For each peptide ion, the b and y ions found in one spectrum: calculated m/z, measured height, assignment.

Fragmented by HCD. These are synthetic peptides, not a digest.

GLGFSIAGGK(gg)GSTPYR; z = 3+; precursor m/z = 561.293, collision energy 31
171.113 579 b2
175.119 120 y1
218.121 30 y3^2
228.134 310 b3
268.645 10 y4^2
338.182 40 y2
375.203 30 b4
435.235 599 y3
461.741 200 y7^2
462.235 100 b5
490.251 170 y8^2
518.762 350 y9^2
530.283 30 b11^2
536.283 270 y4
554.281 769 y10^2
575.319 10 b6
610.823 320 y11^2
623.315 210 y5
624.323 60 b13^2
654.339 490 y12^2
680.336 999 y6
727.873 150 y13^2
756.384 559 y14^2
922.474 120 y7
979.496 230 y8
1036.517 859 y9
1107.554 739 y10
1220.638 50 y11
1307.670 40 y12

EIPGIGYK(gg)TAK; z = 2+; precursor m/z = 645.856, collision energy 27
243.134 30 b2
524.793 999 y9^2
561.336 10 y4
724.399 10 y5
781.420 100 y6
894.504 20 y7
951.526 50 y8
1048.579 180 y9

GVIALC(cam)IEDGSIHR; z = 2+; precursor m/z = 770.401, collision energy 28
157.097 40 b2
175.119 170 y1
270.181 519 b3
312.178 100 y2
341.218 529 b4
425.262 20 y3
454.302 120 b5
512.294 30 y4
543.753 110 y9^2
569.315 340 y5
600.296 190 y10^2
614.333 80 b6
635.814 200 y11^2
684.342 170 y6
692.356 160 y12^2
727.417 20 b7
813.385 519 y7
926.469 480 y8
1086.500 999 y9
1199.584 470 y10
1270.621 360 y11
1383.705 30 y12

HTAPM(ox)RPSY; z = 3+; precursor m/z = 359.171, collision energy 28
182.081 729 y1
204.106 70 b4^2
239.114 679 b2
269.113 260 y2
310.151 999 b3
355.674 689 b6^2
366.166 320 y3
383.681 120 y6^2
404.200 150 b7^2
407.204 230 b4
447.716 799 b8^2
522.267 539 y4
669.302 290 y5

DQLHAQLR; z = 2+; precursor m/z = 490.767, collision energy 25
175.119 120 y1
244.093 869 b2
288.203 70 y2
312.682 490 y5^2
357.177 140 b3
369.224 529 y6^2
416.262 170 y3
433.254 300 y7^2
487.299 799 y4
494.236 260 b4
565.273 90 b5
624.358 999 y5
693.331 60 b6
737.442 460 y6
806.416 50 b7